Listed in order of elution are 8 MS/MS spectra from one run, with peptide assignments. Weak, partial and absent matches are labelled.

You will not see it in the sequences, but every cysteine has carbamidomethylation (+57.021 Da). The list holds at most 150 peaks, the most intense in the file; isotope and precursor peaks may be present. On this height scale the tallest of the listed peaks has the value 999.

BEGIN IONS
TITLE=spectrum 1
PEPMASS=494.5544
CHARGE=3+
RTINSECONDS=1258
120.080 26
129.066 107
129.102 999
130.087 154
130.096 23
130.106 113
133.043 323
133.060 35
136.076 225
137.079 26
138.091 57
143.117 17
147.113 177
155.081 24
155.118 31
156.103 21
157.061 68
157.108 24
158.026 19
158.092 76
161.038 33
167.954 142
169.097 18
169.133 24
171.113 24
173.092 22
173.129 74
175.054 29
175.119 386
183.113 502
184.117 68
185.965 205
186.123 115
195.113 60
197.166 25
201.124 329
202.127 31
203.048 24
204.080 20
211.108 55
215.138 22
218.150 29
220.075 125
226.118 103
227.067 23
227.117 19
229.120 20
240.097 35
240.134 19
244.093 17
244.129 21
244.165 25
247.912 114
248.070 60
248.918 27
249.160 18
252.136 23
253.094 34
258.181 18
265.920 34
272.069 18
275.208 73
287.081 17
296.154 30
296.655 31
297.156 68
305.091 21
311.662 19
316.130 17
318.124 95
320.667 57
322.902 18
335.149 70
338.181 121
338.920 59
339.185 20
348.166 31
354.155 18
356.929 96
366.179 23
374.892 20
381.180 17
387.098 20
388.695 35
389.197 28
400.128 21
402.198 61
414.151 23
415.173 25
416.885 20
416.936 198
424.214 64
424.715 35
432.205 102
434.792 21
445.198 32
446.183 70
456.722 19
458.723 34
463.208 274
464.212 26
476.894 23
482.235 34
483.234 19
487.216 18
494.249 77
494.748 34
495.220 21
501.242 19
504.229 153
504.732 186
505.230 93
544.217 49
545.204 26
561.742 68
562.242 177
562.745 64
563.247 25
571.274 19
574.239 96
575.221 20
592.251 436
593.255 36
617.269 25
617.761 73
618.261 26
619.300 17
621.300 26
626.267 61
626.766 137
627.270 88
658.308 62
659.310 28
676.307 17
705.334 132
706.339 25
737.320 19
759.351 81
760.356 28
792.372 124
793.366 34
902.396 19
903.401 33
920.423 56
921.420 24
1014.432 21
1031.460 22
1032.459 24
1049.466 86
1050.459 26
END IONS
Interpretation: EVEDCATSRPCR with an M+2 precursor (confidence 90%)
Modified residues: only the fixed ones | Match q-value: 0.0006
Explained peaks: 175.119 (y1 +R), 335.149 (y2 +C), 432.205 (y3 +P), 388.695 (y6++ +TSR), 424.214 (y7++ +A), 504.229 (y8++ +C), 561.742 (y9++ +D), 626.267 (y10++ +E), 229.120 (b2 +EV), 157.108 (y1-H2O), 158.092 (y1-NH3), 318.124 (y2-NH3), 415.173 (y3-NH3), 571.274 (y4-NH3), 658.308 (y5-NH3), 759.351 (y6-NH3), 211.108 (b2-H2O), 201.124 (a2), 133.043 (imm C(cam)), 202.127 (a2 isotope), 389.197 (y6++ isotope), 424.715 (y7++ isotope), 504.732 (y8++ isotope), 505.230 (y8++ 2nd isotope), 562.242 (y9++ isotope), 562.745 (y9++ 2nd isotope), 563.247 (y9++ 3rd isotope), 626.766 (y10++ isotope), 627.270 (y10++ 2nd isotope), 659.310 (y5-NH3 isotope), 760.356 (y6-NH3 isotope)

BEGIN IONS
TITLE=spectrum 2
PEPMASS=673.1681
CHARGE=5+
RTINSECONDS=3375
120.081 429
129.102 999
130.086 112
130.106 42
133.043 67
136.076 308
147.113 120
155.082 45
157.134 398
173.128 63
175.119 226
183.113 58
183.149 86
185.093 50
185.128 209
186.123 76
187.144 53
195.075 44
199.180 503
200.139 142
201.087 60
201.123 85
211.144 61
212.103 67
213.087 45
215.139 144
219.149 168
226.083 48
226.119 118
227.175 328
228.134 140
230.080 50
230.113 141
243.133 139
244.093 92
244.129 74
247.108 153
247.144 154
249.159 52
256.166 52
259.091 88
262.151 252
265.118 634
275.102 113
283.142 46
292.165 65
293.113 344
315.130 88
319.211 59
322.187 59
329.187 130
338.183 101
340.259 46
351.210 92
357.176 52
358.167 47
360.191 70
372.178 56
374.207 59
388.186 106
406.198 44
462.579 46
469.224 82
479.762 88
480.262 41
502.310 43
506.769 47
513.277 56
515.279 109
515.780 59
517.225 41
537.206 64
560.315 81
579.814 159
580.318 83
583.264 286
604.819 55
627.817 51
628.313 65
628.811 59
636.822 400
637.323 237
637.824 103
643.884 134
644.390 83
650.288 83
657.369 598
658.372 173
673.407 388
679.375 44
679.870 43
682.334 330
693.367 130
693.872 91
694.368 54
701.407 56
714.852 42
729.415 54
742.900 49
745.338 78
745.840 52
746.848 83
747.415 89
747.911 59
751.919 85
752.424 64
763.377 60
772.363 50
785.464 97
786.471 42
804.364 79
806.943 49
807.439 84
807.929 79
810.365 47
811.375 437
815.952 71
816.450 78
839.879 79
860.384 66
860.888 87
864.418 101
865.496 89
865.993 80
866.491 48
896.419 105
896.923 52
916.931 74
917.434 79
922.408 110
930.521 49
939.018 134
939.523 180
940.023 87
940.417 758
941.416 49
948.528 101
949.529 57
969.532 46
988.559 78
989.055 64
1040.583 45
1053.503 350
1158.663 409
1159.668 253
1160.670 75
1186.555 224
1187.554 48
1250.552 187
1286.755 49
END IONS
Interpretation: RKPMTITQAEN(deam)IVFVQTDKPIYKPGQTVR with an M+2 precursor (confidence 65%) / RKPMTITQ(deam)AENIVFVQTDKPIYKPGQTVR with an M+2 precursor (confidence 20%)
Explained peaks for the first candidate: 175.119 (y1 +R), 560.315 (y5), 657.369 (y6 +P), 329.187 (y6++), 785.464 (y7 +K), 948.528 (y8 +Y), 1158.663 (y10 +PI), 1286.755 (y11 +K), 643.884 (y11++), 751.919 (y13++ +TD), 815.952 (y14++ +Q), 865.496 (y15++ +V), 939.018 (y16++ +F), 988.559 (y17++ +V), 930.521 (y8-H2O), 807.439 (y14-NH3++), 627.817 (b11-NH3++), 283.142 (PGQ internal), 374.207 (PIY internal), 120.081 (imm F), 136.076 (imm Y), 628.313 (b11-NH3++ isotope), 628.811 (b11-NH3++ 2nd isotope), 644.390 (y11++ isotope), 658.372 (y6 isotope), 752.424 (y13++ isotope), 786.471 (y7 isotope), 816.450 (y14++ isotope), 865.993 (y15++ isotope), 866.491 (y15++ 2nd isotope), 939.523 (y16++ isotope), 940.023 (y16++ 2nd isotope), 949.529 (y8 isotope), 989.055 (y17++ isotope), 1159.668 (y10 isotope), 1160.670 (y10 2nd isotope)

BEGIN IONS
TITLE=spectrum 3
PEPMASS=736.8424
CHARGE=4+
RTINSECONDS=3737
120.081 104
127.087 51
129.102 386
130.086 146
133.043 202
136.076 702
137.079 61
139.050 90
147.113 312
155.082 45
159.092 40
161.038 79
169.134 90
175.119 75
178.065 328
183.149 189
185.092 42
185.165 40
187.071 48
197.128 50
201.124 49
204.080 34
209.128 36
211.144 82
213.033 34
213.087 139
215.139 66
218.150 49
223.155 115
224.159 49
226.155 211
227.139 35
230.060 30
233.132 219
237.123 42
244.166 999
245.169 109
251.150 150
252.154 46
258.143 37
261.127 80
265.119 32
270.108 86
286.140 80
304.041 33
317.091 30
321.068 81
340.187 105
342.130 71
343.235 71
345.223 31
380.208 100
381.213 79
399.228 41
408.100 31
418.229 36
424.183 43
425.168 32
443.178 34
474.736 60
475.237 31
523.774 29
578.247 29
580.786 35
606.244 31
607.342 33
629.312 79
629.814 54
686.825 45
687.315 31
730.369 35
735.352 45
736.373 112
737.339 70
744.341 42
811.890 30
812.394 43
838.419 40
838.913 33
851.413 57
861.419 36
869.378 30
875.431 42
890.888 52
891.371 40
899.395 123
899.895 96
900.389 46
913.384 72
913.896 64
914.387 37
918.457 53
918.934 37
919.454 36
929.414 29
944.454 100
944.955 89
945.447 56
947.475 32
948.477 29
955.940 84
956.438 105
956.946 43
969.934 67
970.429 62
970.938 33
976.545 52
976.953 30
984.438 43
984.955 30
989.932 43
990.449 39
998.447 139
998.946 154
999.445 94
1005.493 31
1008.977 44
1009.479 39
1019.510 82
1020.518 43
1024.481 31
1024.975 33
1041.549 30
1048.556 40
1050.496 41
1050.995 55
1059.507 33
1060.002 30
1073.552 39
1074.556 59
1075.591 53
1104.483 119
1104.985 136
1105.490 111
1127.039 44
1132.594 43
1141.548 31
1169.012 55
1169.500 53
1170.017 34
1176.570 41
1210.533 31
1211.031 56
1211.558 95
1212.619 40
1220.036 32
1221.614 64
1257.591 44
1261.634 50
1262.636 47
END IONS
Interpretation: CCSESLVDRRPCFSALGPDETYVPK with an M+1 precursor (confidence 90%)
Modified residues: only the fixed ones | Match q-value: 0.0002
Explained peaks: 147.113 (y1 +K), 244.166 (y2 +P), 343.235 (y3 +V), 607.342 (y5 +TY), 851.413 (y7 +DE), 474.736 (y8++ +P), 1005.493 (y9 +G), 321.068 (b2 +CC), 408.100 (b3 +S), 913.384 (b15++), 969.934 (b16++ +L), 998.447 (b17++ +G), 1104.483 (b19++ +PD), 1169.012 (b20++ +E), 129.102 (y1-H2O), 130.086 (y1-NH3), 226.155 (y2-H2O), 227.139 (y2-NH3), 989.932 (b17-NH3++), 1210.533 (b21-H2O++), 1211.031 (b21-NH3++), 133.043 (a1), 270.108 (GPD internal), 342.130 (PDE internal), 443.178 (PDET internal), 606.244 (PDETY internal), 120.081 (imm F), 136.076 (imm Y), 137.079 (imm Y isotope), 245.169 (y2 isotope), 475.237 (y8++ isotope), 970.429 (b16++ isotope), 970.938 (b16++ 2nd isotope), 998.946 (b17++ isotope), 999.445 (b17++ 2nd isotope), 1104.985 (b19++ isotope), 1105.490 (b19++ 2nd isotope)

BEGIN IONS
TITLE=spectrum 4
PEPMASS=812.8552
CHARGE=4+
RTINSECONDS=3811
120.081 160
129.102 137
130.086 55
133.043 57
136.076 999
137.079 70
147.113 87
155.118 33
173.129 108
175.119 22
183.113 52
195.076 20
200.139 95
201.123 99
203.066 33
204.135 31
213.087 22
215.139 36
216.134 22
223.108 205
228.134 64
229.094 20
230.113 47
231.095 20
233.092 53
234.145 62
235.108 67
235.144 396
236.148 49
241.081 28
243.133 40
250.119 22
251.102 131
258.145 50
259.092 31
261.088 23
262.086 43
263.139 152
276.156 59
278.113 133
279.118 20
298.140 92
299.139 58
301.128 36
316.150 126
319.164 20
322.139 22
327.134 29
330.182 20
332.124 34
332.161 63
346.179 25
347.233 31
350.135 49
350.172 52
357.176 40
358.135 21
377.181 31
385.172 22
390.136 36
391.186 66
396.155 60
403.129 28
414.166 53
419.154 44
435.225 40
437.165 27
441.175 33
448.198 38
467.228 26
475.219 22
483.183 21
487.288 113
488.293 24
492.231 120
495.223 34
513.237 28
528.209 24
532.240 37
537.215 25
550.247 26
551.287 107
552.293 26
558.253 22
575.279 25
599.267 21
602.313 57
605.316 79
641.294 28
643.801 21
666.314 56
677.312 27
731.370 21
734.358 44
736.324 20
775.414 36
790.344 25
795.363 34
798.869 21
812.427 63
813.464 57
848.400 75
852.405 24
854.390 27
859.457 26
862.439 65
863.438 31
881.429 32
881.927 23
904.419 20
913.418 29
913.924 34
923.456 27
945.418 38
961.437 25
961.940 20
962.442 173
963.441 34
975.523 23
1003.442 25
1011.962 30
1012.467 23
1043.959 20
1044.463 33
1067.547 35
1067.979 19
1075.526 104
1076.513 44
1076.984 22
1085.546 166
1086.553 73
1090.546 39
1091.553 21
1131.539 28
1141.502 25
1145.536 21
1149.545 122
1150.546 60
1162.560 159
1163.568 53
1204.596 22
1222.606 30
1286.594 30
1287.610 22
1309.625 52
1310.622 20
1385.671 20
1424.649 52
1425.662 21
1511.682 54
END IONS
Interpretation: VYSYYNLEETCTQ(deam)FYHPEKEDGM(ox)LSK (confidence 60%) / VYSYYN(deam)LEETCTQFYHPEKEDGM(ox)LSK (confidence 15%) / VYSYYNLEETCTQFYHPEKEDGM(ox)LSK with an M+1 precursor (confidence 10%)
Explained peaks for the first candidate: 147.113 (y1 +K), 234.145 (y2 +S), 347.233 (y3 +L), 551.287 (y5 +GM(ox)), 666.314 (y6 +D), 795.363 (y7 +E), 923.456 (y8 +K), 1149.545 (y10 +PE), 575.279 (y10++), 1286.594 (y11 +H), 643.801 (y11++), 798.869 (y13++ +FY), 1044.463 (y17++), 263.139 (b2 +VY), 350.172 (b3 +S), 513.237 (b4 +Y), 790.344 (b6 +YN), 129.102 (y1-H2O), 130.086 (y1-NH3), 216.134 (y2-H2O), 487.288 (y5-CH4SO), 602.313 (y6-CH4SO), 859.457 (y8-CH4SO), 1085.546 (y10-CH4SO), 1131.539 (y10-H2O), 1222.606 (y11-CH4SO), 1385.671 (y12-CH4SO), 854.390 (y14-H2O++), 1012.467 (y17-CH4SO++), 332.161 (b3-H2O), 495.223 (b4-H2O), 235.144 (a2), 357.176 (NLE internal), 396.155 (YSY-H2O internal), 414.166 (YSY internal), 441.175 (YYN internal), 448.198 (FYH internal), 528.209 (SYYN internal), 599.267 (PEKED internal), 120.081 (imm F), 133.043 (imm C(cam)), 136.076 (imm Y), 137.079 (imm Y isotope), 236.148 (a2 isotope), 488.293 (y5-CH4SO isotope), 552.293 (y5 isotope), 1086.553 (y10-CH4SO isotope), 1150.546 (y10 isotope)

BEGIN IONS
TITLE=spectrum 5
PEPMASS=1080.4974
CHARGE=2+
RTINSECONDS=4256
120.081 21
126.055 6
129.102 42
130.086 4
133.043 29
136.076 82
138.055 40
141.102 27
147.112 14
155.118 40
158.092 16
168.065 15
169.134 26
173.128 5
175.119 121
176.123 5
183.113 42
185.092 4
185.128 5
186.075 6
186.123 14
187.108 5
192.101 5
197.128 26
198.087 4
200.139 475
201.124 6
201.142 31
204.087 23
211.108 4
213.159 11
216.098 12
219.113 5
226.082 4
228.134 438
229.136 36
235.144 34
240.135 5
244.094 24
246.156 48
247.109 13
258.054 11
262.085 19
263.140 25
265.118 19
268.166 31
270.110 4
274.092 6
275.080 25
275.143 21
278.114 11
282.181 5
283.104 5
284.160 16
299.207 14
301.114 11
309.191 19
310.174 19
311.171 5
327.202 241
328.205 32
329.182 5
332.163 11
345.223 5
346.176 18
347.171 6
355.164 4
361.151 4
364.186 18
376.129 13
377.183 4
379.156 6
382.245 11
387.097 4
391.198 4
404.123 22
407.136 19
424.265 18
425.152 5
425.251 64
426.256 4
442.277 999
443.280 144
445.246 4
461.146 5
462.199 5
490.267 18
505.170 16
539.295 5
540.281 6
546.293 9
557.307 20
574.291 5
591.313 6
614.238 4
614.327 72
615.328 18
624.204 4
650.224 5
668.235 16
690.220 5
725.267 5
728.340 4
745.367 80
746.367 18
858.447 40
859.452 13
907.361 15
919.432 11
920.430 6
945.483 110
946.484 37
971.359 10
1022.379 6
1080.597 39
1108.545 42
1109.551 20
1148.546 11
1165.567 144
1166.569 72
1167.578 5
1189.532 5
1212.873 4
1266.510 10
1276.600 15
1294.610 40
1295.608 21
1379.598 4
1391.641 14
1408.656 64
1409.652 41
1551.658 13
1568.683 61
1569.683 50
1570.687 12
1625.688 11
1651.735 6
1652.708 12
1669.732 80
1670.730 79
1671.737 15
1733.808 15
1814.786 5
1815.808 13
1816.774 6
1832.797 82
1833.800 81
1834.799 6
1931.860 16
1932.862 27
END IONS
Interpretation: NIVYTCNEGYSLMGDPVAR with an M+1 precursor (confidence 99%)
Modified residues: only the fixed ones | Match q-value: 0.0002
Explained peaks: 175.119 (y1 +R), 246.156 (y2 +A), 345.223 (y3 +V), 442.277 (y4 +P), 557.307 (y5 +D), 614.327 (y6 +G), 745.367 (y7 +M), 858.447 (y8 +L), 945.483 (y9 +S), 1108.545 (y10 +Y), 1165.567 (y11 +G), 1294.610 (y12 +E), 1408.656 (y13 +N), 1568.683 (y14 +C), 1669.732 (y15 +T), 1832.797 (y16 +Y), 1931.860 (y17 +V), 228.134 (b2 +NI), 327.202 (b3 +V), 490.267 (b4 +Y), 591.313 (b5 +T), 1814.786 (b16), 158.092 (y1-NH3), 424.265 (y4-H2O), 425.251 (y4-NH3), 539.295 (y5-H2O), 540.281 (y5-NH3), 728.340 (y7-NH3), 1148.546 (y11-NH3), 1276.600 (y12-H2O), 1551.658 (y14-NH3), 1651.735 (y15-H2O), 1652.708 (y15-NH3), 211.108 (b2-NH3), 309.191 (b3-H2O), 310.174 (b3-NH3), 574.291 (b5-NH3), 200.139 (a2), 299.207 (a3), 169.134 (PV-CO internal), 173.128 (SL-CO internal), 183.113 (SL-H2O internal), 197.128 (PV internal), 201.124 (SL internal), 213.159 (IV internal), 216.098 (NE-CO internal), 226.082 (NE-H2O internal), 235.144 (VY-CO internal), 244.094 (NE internal), 247.109 (YT-H2O internal), 262.085 (TC internal), 263.140 (VY internal), 265.118 (YT internal), 268.166 (PVA internal), 270.110 (GDP internal), 275.080 (CN internal), 283.104 (NEG-H2O internal), 301.114 (NEG internal), 332.163 (SLM internal), 346.176 (VYT-H2O internal), 364.186 (VYT internal), 376.129 (TCN internal), 404.123 (CNE internal), 407.136 (YTC-H2O internal), 425.152 (YTC internal), 461.146 (CNEG internal), 505.170 (TCNE internal), 133.043 (imm C(cam)), 136.076 (imm Y), 176.123 (y1 isotope), 201.142 (a2 isotope), 229.136 (b2 isotope), 328.205 (b3 isotope), 426.256 (y4-NH3 isotope), 443.280 (y4 isotope), 615.328 (y6 isotope), 746.367 (y7 isotope), 859.452 (y8 isotope), 946.484 (y9 isotope), 1109.551 (y10 isotope), 1166.569 (y11 isotope), 1167.578 (y11 2nd isotope), 1295.608 (y12 isotope), 1409.652 (y13 isotope), 1569.683 (y14 isotope), 1570.687 (y14 2nd isotope), 1670.730 (y15 isotope), 1671.737 (y15 2nd isotope), 1833.800 (y16 isotope), 1834.799 (y16 2nd isotope), 1932.862 (y17 isotope)

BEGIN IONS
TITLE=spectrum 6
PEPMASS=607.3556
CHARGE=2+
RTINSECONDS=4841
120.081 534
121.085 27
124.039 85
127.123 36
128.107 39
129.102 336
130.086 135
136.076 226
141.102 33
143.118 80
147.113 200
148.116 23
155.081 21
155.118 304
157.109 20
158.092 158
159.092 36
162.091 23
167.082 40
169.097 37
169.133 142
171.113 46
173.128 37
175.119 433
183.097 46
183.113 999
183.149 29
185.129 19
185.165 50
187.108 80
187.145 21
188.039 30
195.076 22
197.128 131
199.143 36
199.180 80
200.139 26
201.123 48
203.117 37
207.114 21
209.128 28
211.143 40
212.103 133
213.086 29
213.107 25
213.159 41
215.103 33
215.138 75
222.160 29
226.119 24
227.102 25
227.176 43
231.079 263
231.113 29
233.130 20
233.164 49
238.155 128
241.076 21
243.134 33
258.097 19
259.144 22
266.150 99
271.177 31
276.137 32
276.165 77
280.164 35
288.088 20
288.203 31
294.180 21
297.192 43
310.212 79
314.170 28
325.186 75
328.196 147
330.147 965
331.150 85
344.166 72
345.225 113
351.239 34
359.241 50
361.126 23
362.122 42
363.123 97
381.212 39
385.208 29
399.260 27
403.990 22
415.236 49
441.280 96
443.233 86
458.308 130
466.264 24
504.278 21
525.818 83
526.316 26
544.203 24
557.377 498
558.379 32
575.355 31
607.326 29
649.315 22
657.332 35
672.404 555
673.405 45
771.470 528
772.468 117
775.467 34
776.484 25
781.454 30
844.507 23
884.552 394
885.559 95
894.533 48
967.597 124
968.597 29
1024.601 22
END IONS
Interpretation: (+26)-VGM(ox)LVDVLGLR (confidence 90%)
Modified residues: an acetaldehyde adduct on the N-terminus and oxidation on M3 | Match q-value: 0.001
Explained peaks: 175.119 (y1 +R), 288.203 (y2 +L), 345.225 (y3 +G), 458.308 (y4 +L), 557.377 (y5 +V), 672.404 (y6 +D), 771.470 (y7 +V), 884.552 (y8 +L), 183.113 (b2 +(+26)-VG), 330.147 (b3 +M(ox)), 443.233 (b4 +L), 657.332 (b6 +VD), 157.109 (y1-H2O), 158.092 (y1-NH3), 271.177 (y2-NH3), 328.196 (y3-NH3), 441.280 (y4-NH3), 967.597 (y9-CH4SO), 266.150 (b3-CH4SO), 155.118 (a2), 415.236 (a4), 575.355 (precursor-CH4SO++), 143.118 (LG-CO internal), 171.113 (LG internal), 185.165 (LV-CO internal), 187.108 (VD-CO internal), 213.159 (LV internal), 215.103 (VD internal), 314.170 (VDV internal), 385.208 (DVLG internal), 331.150 (b3 isotope), 558.379 (y5 isotope), 673.405 (y6 isotope), 772.468 (y7 isotope), 885.559 (y8 isotope), 968.597 (y9-CH4SO isotope)

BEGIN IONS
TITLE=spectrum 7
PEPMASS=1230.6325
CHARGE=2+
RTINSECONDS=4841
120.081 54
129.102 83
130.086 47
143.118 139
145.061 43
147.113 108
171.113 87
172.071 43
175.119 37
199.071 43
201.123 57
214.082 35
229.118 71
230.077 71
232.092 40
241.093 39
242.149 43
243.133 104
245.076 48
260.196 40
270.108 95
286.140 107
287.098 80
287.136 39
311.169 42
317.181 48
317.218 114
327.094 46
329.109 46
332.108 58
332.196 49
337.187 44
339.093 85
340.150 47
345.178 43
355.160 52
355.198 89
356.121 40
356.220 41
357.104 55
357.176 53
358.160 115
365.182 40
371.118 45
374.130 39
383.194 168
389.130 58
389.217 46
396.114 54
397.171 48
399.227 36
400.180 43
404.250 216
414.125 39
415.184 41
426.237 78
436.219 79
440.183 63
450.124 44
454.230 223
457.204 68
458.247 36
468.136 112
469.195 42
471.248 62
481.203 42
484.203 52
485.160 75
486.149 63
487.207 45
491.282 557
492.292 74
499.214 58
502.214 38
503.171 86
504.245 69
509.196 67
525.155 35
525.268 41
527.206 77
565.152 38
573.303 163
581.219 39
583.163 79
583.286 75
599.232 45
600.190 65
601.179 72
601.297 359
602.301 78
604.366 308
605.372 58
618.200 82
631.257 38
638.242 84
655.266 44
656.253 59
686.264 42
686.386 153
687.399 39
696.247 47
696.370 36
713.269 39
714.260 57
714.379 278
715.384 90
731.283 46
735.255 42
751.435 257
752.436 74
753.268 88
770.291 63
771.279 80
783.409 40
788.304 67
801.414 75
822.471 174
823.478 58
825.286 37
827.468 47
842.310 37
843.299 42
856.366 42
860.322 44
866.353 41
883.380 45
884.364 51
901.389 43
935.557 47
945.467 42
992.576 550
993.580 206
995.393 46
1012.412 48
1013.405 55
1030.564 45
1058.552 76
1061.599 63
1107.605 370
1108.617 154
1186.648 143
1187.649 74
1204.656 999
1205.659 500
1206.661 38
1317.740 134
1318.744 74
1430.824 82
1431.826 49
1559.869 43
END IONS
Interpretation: GIDNGSEDLEILPN(deam)GLAFISSGLK (confidence 99%)
Modified residues: deamidation on N14 | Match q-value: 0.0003
Explained peaks: 147.113 (y1 +K), 260.196 (y2 +L), 317.218 (y3 +G), 404.250 (y4 +S), 491.282 (y5 +S), 604.366 (y6 +I), 751.435 (y7 +F), 822.471 (y8 +A), 935.557 (y9 +L), 992.576 (y10 +G), 1107.605 (y11 +N(deam)), 1204.656 (y12 +P), 1317.740 (y13 +L), 1430.824 (y14 +I), 1559.869 (y15 +E), 171.113 (b2 +GI), 286.140 (b3 +D), 400.180 (b4 +N), 457.204 (b5 +G), 788.304 (b8 +SED), 901.389 (b9 +L), 129.102 (y1-H2O), 130.086 (y1-NH3), 1186.648 (y12-H2O), 527.206 (b6-NH3), 655.266 (b7-H2O), 656.253 (b7-NH3), 770.291 (b8-H2O), 771.279 (b8-NH3), 883.380 (b9-H2O), 884.364 (b9-NH3), 1012.412 (b10-H2O), 1013.405 (b10-NH3), 143.118 (a2), 145.061 (GS internal), 172.071 (NG internal), 201.123 (IS internal), 214.082 (SSG-H2O internal), 229.118 (ID internal), 230.077 (DN internal), 232.092 (SSG internal), 242.149 (GLA internal), 243.133 (LE internal), 245.076 (ED internal), 270.108 (PN(deam)G internal), 287.098 (DNG internal), 332.108 (SED internal), 332.196 (LAF internal), 340.150 (EDL-H2O internal), 345.178 (ISSG internal), 356.220 (LEI internal), 357.176 (N(deam)GLA internal), 358.160 (EDL internal), 374.130 (DNGS internal), 383.194 (LPN(deam)G internal), 389.130 (GSED internal), 389.217 (GLAF internal), 454.230 (PN(deam)GLA internal), 471.248 (DLEI internal), 487.207 (EDLE internal), 601.297 (PN(deam)GLAF internal), 120.081 (imm F), 602.301 (PN(deam)GLAF internal isotope), 605.372 (y6 isotope), 752.436 (y7 isotope), 823.478 (y8 isotope), 993.580 (y10 isotope), 1108.617 (y11 isotope), 1187.649 (y12-H2O isotope), 1205.659 (y12 isotope), 1206.661 (y12 2nd isotope), 1318.744 (y13 isotope), 1431.826 (y14 isotope)

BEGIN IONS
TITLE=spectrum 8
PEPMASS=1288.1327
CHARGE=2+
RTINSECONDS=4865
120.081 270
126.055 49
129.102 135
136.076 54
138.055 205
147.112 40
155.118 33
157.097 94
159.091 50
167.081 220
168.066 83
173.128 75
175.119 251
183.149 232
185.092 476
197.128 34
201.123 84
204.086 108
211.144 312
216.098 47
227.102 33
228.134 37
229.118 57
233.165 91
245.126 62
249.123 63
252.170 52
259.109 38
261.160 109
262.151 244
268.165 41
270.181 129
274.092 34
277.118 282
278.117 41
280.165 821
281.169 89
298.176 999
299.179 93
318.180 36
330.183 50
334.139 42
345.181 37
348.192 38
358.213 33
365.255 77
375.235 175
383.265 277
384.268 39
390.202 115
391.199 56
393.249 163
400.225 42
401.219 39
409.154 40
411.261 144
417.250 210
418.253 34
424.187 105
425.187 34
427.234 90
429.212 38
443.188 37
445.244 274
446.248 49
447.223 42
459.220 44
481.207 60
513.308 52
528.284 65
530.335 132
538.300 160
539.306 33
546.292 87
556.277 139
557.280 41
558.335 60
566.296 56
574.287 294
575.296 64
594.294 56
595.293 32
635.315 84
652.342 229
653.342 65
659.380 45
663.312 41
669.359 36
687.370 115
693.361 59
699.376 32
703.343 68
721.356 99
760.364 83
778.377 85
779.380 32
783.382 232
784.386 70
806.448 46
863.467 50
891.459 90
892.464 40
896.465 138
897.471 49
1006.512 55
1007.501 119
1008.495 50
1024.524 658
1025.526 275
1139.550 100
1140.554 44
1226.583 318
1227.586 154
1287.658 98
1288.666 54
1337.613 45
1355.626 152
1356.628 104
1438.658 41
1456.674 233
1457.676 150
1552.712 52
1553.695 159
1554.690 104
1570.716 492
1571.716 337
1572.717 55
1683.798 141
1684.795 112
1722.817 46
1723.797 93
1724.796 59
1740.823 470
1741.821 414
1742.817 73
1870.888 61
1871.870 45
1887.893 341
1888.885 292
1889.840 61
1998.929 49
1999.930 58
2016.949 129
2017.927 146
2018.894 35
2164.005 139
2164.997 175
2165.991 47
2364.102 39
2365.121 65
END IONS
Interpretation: IPSIFEFGINTESDQLMNYISR with an M+1 precursor (confidence 99%)
Modified residues: none | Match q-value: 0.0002
Explained peaks: 175.119 (y1 +R), 262.151 (y2 +S), 375.235 (y3 +I), 538.300 (y4 +Y), 652.342 (y5 +N), 783.382 (y6 +M), 896.465 (y7 +L), 1024.524 (y8 +Q), 1139.550 (y9 +D), 1226.583 (y10 +S), 1355.626 (y11 +E), 1456.674 (y12 +T), 1570.716 (y13 +N), 1683.798 (y14 +I), 1740.823 (y15 +G), 1887.893 (y16 +F), 2016.949 (y17 +E), 2164.005 (y18 +F), 2364.102 (y20 +SI), 211.144 (b2 +IP), 298.176 (b3 +S), 411.261 (b4 +I), 687.370 (b6 +FE), 891.459 (b8 +FG), 245.126 (y2-NH3), 358.213 (y3-NH3), 635.315 (y5-NH3), 1006.512 (y8-H2O), 1007.501 (y8-NH3), 1337.613 (y11-H2O), 1438.658 (y12-H2O), 1552.712 (y13-H2O), 1553.695 (y13-NH3), 1722.817 (y15-H2O), 1723.797 (y15-NH3), 1998.929 (y17-H2O), 280.165 (b3-H2O), 393.249 (b4-H2O), 669.359 (b6-H2O), 183.149 (a2), 270.181 (a3), 383.265 (a4), 659.380 (a6), 863.467 (a8), 157.097 (PS-CO internal), 167.081 (PS-H2O internal), 173.128 (SI-CO internal), 185.092 (PS internal), 201.123 (SI internal), 216.098 (NT internal), 228.134 (IN internal), 233.165 (IF-CO internal), 249.123 (FE-CO internal), 259.109 (FE-H2O internal), 261.160 (IF internal), 277.118 (FE internal), 318.180 (FGI internal), 330.183 (SIF-H2O internal), 334.139 (EFG internal), 348.192 (SIF internal), 390.202 (IFE internal), 391.199 (NYI internal), 409.154 (MNY internal), 424.187 (FEF internal), 445.244 (PSIF internal), 447.223 (EFGI internal), 481.207 (FEFG internal), 574.287 (PSIFE internal), 721.356 (PSIFEF internal), 120.081 (imm F), 136.076 (imm Y), 281.169 (b3-H2O isotope), 299.179 (b3 isotope), 384.268 (a4 isotope), 425.187 (FEF internal isotope), 446.248 (PSIF internal isotope), 539.306 (y4 isotope), 653.342 (y5 isotope), 784.386 (y6 isotope), 892.464 (b8 isotope), 897.471 (y7 isotope), 1025.526 (y8 isotope), 1140.554 (y9 isotope), 1227.586 (y10 isotope), 1356.628 (y11 isotope), 1457.676 (y12 isotope), 1554.690 (y13-NH3 isotope), 1571.716 (y13 isotope), 1572.717 (y13 2nd isotope), 1684.795 (y14 isotope), 1724.796 (y15-NH3 isotope), 1741.821 (y15 isotope), 1742.817 (y15 2nd isotope), 1888.885 (y16 isotope), 1999.930 (y17-H2O isotope), 2164.997 (y18 isotope), 2165.991 (y18 2nd isotope), 2365.121 (y20 isotope)

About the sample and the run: Cleavage enzyme: trypsin. MS instrument: Q Exactive.